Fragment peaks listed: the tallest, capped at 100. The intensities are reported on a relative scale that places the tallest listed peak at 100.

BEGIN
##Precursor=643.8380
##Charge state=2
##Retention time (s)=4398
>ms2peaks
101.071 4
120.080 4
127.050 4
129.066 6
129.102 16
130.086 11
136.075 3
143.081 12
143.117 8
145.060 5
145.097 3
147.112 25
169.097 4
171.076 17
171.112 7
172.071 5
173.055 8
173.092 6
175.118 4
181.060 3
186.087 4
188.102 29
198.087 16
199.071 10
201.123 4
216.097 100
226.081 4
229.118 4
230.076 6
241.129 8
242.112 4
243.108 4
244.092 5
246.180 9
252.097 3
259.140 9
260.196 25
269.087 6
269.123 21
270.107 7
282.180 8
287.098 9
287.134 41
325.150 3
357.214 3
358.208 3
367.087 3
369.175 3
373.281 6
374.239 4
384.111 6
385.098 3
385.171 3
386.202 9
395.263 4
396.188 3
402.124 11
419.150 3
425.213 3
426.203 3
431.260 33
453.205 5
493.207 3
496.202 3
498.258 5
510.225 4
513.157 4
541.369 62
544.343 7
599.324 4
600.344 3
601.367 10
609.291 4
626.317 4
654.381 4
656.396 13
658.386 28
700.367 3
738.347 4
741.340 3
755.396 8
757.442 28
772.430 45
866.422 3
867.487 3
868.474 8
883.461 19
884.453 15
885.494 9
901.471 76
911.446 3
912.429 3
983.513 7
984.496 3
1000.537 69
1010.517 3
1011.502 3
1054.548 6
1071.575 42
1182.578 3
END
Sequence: NTAVENGGIGQVK - 99%
Modifications: none
Molecular formula: C53H91N17O20
Calculated mass: 1285.6626 Da
Precursor mass error: -0.9 ppm
Bond coverage: 11 of 12
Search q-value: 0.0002
Protein match: Thioredoxin peroxidase (VC_0731, Q9KTZ9)
Residues: 93-105
Neutral mass: 1285.661 Da
Order not fixed by the main ion series: N1-T2
Assigned peaks:
* 147.112 = y1
* 246.180 = y2
* 374.239 = y3
* 431.260 = y4
* 544.343 = y5
* 601.367 = y6
* 658.386 = y7
* 772.430 = y8
* 901.471 = y9
* 1000.537 = y10
* 1071.575 = y11
* 216.097 = b2
* 287.134 = b3
* 386.202 = b4
* 129.102 = y1-18
* 130.086 = y1-17
* 357.214 = y3-17
* 755.396 = y8-17
* 883.461 = y9-18
* 884.453 = y9-17
* 983.513 = y10-17
* 1054.548 = y11-17
* 198.087 = b2-18
* 199.071 = b2-17
* 269.123 = b3-18
* 270.107 = b3-17
* 369.175 = b4-17
* 188.102 = a2
* 259.140 = a3
* 358.208 = a4
* 143.117 = AV-28 internal
* 145.097 = TA-28 internal
* 171.112 = AV internal
* 172.071 = NG internal
* 173.092 = TA internal
* 186.087 = GQ internal
* 201.123 = VE-28 internal
* 226.081 = EN-18 internal
* 229.118 = VE internal
* 244.092 = EN internal
* 101.071 = imm Q

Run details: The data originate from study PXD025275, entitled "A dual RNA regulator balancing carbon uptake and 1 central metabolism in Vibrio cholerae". The sample derives from Vibrio cholerae O1 biovar El Tor str. N16961. Recorded for this sample: material: cell lysate immunoprecipitate; genotype: wild type with SPA-tagged vcdP over-expression plasmid; treatment: anti-FLAG pull-down; medium: LB; time: mid-log phase. Digestion was done with trypsin. Run on Q Exactive Plus, fragmented with HCD.